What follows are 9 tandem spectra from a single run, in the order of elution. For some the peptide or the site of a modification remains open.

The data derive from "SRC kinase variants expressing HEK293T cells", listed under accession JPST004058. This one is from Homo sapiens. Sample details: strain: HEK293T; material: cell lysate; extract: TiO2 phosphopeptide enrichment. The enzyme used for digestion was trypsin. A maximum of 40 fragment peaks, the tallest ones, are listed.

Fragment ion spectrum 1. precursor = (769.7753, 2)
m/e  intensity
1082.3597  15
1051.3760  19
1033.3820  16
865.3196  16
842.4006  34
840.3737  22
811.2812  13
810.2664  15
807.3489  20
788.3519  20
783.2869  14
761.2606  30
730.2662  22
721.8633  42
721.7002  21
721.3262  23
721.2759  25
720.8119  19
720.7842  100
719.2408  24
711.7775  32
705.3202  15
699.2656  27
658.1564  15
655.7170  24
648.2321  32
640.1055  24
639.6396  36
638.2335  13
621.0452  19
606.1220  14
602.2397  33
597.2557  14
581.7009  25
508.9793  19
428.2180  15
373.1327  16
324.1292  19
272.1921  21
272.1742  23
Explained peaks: -
Assignment: no reliable match

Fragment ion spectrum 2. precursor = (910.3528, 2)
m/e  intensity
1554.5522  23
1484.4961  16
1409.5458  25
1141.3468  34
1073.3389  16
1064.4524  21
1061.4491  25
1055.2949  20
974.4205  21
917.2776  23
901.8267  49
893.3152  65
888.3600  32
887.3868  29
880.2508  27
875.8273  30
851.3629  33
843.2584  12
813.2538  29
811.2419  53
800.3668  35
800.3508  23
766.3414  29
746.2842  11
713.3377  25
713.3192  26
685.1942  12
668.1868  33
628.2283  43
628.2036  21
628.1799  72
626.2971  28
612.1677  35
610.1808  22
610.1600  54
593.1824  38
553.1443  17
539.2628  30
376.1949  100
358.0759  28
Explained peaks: -
Assignment: no peptide assigned

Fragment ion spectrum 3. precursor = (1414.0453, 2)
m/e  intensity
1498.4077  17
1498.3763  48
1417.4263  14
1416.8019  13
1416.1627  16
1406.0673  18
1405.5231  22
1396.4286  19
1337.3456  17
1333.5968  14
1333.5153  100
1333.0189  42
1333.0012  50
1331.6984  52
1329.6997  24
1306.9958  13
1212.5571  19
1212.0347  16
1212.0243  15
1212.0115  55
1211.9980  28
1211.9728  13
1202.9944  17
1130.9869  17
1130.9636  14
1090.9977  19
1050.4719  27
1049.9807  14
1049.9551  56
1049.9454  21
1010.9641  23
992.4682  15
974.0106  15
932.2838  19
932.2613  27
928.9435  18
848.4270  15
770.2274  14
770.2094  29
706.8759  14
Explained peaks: -
Assignment: none found

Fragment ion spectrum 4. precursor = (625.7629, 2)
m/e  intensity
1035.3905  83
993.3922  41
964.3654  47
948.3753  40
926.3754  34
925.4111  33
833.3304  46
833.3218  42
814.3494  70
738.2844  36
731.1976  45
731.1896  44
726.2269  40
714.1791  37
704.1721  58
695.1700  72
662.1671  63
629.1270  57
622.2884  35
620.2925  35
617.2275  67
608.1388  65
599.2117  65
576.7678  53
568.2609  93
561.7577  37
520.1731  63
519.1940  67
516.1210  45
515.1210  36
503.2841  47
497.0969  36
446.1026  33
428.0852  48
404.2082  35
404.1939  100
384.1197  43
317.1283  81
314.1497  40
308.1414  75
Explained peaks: -
Assignment: no confident match

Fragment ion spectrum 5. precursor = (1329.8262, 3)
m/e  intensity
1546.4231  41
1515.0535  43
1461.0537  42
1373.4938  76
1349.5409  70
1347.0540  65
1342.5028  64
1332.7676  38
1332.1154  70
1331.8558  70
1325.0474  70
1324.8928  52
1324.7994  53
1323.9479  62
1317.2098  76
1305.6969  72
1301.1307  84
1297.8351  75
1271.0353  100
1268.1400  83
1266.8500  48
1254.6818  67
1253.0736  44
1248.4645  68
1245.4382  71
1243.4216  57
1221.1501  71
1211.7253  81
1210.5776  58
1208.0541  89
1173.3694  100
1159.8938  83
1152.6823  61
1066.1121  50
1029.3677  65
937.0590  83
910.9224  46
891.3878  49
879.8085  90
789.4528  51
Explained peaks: -
Assignment: no reliable match

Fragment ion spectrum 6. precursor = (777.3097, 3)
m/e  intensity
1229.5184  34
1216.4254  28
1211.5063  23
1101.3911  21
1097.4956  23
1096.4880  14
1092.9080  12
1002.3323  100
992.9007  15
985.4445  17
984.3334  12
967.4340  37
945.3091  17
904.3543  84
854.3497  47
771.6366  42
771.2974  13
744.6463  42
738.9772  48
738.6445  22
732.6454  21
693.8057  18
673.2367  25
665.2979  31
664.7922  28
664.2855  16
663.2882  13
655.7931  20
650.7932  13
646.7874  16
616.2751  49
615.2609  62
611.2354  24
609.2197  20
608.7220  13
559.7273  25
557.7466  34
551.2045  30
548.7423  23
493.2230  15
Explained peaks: -
Assignment: not identified

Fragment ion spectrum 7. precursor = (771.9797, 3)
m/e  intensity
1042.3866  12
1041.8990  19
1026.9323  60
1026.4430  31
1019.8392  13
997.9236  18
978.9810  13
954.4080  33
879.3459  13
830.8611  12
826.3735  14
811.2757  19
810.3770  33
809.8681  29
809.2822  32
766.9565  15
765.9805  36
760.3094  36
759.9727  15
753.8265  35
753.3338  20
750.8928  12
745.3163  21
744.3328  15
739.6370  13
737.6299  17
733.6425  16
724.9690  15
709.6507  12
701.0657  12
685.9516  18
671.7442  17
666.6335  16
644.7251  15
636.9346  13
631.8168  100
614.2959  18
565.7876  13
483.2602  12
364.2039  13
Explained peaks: -
Assignment: unassigned

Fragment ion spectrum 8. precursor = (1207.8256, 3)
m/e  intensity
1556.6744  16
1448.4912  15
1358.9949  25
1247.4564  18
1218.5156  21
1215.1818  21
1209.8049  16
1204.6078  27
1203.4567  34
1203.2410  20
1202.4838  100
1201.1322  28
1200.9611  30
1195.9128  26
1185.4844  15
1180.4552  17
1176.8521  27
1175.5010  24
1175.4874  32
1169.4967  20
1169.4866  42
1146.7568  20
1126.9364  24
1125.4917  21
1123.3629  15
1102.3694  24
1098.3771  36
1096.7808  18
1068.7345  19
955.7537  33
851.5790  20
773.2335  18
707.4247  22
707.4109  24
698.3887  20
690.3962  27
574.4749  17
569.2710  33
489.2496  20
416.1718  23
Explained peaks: -
Assignment: not identified

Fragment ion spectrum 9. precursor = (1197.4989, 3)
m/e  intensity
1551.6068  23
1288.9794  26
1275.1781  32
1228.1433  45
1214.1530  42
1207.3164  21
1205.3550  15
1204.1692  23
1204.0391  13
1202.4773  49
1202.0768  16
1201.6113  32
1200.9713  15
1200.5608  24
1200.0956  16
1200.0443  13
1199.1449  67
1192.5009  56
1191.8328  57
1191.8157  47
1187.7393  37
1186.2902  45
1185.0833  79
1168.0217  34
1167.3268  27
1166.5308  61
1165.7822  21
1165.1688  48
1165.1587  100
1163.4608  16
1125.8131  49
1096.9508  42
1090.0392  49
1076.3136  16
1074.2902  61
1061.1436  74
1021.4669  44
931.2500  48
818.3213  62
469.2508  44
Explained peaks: -
Assignment: unidentified